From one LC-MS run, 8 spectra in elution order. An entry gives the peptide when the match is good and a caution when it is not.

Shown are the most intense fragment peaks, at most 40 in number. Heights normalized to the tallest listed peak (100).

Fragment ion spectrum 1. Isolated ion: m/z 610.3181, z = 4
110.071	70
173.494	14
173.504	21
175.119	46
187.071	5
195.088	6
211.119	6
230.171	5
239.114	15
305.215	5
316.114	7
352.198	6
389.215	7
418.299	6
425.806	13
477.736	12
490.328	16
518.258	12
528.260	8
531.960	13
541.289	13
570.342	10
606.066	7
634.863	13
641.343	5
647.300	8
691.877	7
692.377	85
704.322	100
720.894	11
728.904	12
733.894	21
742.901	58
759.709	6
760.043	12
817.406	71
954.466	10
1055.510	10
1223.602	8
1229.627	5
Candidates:
  (tmtpro)-LK(tmtpro)EC(cam)EDTHLGEEVDR	99%
Peak assignments: 110.071 H immonium, 175.119 y1, 187.071 internal GE, 211.119 internal TH-CO, 239.114 internal TH, 305.215 whole tag, 316.114 internal GEE, 352.198 internal THL, 389.215 y3, 418.299 b1, 425.806 b2++, 477.736 y8++, 490.328 b3++, 518.258 y4, 528.260 y9++, 541.289 b8+++, 570.342 b4++, 606.066 precursor-NH3++++, 634.863 b5++, 647.300 y5, 692.377 b6++, 704.322 y6, 733.894 b7-H2O++, 742.901 b7++, 817.406 y7, 954.466 y8, 1055.510 y9

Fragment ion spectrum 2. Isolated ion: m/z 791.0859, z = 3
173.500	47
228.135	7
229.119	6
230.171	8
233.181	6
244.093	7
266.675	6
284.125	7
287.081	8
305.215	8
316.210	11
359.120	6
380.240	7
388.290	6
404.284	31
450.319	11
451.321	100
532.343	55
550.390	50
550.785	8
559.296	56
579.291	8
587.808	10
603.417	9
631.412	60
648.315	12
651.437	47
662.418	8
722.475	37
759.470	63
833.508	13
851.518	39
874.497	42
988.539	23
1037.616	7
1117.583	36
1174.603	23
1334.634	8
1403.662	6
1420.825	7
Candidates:
  (tmtpro)-VQVQDNEGC(cam)SVEATVK(tmtpro)	99%
Peak assignments: 228.135 internal QV, 229.119 internal VE, 244.093 internal QD, 305.215 whole tag, 359.120 internal DNE, 404.284 b1, 451.321 y1, 532.343 b2, 550.390 y2, 603.417 a3, 631.412 b3, 651.437 y3, 722.475 y4, 759.470 b4, 833.508 y5-H2O, 851.518 y5, 874.497 b5, 988.539 b6, 1037.616 y7, 1117.583 b7, 1174.603 b8, 1334.634 b9, 1403.662 b10-H2O

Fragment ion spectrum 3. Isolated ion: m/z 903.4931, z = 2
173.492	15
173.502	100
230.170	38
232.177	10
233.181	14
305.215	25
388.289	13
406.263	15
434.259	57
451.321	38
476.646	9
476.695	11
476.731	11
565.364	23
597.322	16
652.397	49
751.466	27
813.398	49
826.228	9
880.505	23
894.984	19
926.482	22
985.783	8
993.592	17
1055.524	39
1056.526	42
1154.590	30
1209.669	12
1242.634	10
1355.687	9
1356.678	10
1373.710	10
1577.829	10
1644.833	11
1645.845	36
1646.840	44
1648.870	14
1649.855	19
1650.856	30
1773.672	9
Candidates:
  (tmtpro)-EYTDLEVSNK(tmtpro)	99%
Peak assignments: 305.215 whole tag, 406.263 a1, 434.259 b1, 451.321 y1, 565.364 y2, 597.322 b2, 652.397 y3, 751.466 y4, 813.398 b4, 880.505 y5, 894.984 precursor-NH3++, 926.482 b5, 993.592 y6, 1055.524 b6, 1056.526 b6 M+1, 1154.590 b7, 1209.669 y8

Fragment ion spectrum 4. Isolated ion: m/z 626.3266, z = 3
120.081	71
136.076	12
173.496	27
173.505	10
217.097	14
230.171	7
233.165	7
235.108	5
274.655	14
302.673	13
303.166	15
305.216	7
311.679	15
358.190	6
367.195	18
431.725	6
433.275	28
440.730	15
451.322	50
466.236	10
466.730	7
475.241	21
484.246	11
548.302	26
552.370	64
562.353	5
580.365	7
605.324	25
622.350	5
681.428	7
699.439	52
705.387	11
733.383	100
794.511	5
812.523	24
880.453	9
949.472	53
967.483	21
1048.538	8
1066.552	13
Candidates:
  (tmtpro)-AGQSVYSFLATEGSR	40%
Peak assignments: 120.081 F immonium, 136.076 Y immonium, 217.097 internal SF-H2O, 235.108 internal SF, 305.216 whole tag, 358.190 y7-H2O++, 367.195 y7++, 431.725 y8-H2O++, 433.275 b2, 440.730 y8++, 475.241 y9-H2O++, 484.246 y9++, 733.383 y7, 880.453 y8, 949.472 y9-H2O, 967.483 y9
Looks chimeric with: (tmtpro)-QDGQFSVLFTK(tmtpro) [z=3] - 451.322 y1, 548.302 b2, 552.370 y2, 605.324 b3, 699.439 y3, 812.523 y4, 1066.552 b7

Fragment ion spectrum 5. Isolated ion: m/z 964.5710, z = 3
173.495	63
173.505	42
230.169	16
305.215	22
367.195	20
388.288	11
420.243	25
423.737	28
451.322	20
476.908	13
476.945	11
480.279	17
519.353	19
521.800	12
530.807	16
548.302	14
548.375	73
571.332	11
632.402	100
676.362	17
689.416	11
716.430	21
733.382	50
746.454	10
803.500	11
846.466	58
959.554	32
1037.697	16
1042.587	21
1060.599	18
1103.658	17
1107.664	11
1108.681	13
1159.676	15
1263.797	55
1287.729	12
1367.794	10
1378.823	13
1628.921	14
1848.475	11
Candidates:
  (tmtpro)-DAGQGLLTVQILDPEGK(tmtpro)PK(tmtpro)	99%
Peak assignments: 305.215 whole tag, 420.243 b1, 451.322 y1, 519.353 y4++, 548.302 b3, 548.375 y2, 632.402 y6++, 676.362 b4, 716.430 internal PEGK(tmtpro), 733.382 b5, 746.454 y8++, 846.466 b6, 959.554 b7, 1037.697 y4, 1042.587 b8-H2O, 1060.599 b8, 1108.681 y15++, 1159.676 b9, 1263.797 y6, 1287.729 b10, 1378.823 y7, 1628.921 b13

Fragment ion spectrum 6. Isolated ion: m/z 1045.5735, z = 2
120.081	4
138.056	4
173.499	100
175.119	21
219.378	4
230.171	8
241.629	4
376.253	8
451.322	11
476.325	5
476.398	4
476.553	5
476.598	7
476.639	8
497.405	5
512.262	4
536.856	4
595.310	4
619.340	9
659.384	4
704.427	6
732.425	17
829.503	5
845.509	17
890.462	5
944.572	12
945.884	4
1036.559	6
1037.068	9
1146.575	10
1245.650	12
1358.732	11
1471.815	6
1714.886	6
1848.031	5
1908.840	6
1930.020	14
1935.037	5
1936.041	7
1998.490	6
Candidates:
  (tmtpro)-ANEILVQQGLESLTDR	90%
Peak assignments: 175.119 y1, 376.253 b1, 619.340 b3, 704.427 a4, 732.425 b4, 845.509 b5, 890.462 y8, 944.572 b6, 1037.068 precursor-NH3++, 1146.575 y10, 1245.650 y11, 1358.732 y12, 1471.815 y13

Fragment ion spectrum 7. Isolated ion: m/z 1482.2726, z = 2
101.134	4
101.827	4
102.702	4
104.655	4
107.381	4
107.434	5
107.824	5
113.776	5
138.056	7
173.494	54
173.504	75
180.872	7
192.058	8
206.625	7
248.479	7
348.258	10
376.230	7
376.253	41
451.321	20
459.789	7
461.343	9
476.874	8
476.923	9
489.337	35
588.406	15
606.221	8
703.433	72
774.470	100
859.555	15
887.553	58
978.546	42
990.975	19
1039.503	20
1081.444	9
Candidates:
  (tmtpro)-AIVDALPPPC(cam)ESAC(cam)SLPTDVDK(tmtpro)	90%
Peak assignments: 348.258 a1, 376.253 b1, 451.321 y1, 461.343 a2, 489.337 b2, 588.406 b3, 703.433 b4, 774.470 b5, 859.555 a6, 887.553 b6, 978.546 y6

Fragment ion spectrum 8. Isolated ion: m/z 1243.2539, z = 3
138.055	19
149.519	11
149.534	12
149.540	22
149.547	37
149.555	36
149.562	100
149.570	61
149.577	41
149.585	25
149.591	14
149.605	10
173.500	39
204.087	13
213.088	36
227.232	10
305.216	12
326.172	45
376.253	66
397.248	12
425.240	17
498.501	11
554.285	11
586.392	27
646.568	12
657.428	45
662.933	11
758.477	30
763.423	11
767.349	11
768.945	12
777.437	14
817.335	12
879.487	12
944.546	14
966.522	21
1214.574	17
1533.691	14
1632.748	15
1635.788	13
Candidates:
  (tmtpro)-APLATGEDDDDEVPDLVENFDEASK(tmtpro)NEAN	90%
Peak assignments: 305.216 whole tag, 326.172 internal EVP, 376.253 b1, 425.240 internal VPDL, 554.285 internal PDLVE, 586.392 b3, 657.428 b4, 758.477 b5, 879.487 y5, 944.546 b7, 966.522 y6, 1533.691 b12, 1632.748 b13

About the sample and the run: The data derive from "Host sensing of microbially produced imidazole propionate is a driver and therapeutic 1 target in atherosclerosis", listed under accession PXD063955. The sample was obtained from Mus musculus. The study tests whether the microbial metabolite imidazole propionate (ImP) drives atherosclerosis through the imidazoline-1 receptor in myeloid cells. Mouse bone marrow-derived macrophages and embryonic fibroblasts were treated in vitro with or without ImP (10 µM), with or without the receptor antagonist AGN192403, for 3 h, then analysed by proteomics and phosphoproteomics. The peptides come from proteins digested with trypsin. Which instrument and fragmentation? Orbitrap Fusion and HCD.